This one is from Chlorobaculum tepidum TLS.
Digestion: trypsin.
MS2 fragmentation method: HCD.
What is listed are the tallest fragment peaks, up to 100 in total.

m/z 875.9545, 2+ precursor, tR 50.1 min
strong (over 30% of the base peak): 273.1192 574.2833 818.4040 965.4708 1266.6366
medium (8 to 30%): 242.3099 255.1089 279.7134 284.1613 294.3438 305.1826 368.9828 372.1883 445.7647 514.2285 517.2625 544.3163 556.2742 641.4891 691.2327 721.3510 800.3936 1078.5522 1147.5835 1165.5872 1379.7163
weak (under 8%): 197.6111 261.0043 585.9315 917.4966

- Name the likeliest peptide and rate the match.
  GSQVLTSLFPFGPDGTK
Confidence: almost certain, 99%

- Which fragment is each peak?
  818.4040 -> y8, 965.4708 -> y9, 574.2833 -> y6, 1266.6366 -> y12, 273.1192 -> b3, 517.2625 -> y5, 1165.5872 -> y11, 1379.7163 -> y13, 372.1883 -> b4, 514.2285 -> internal PFGPD, 800.3936 -> y8-H2O, 255.1089 -> b3-H2O, 721.3510 -> y7, 556.2742 -> y6-H2O, 305.1826 -> y3, 1078.5522 -> y10, 1147.5835 -> y11-H2O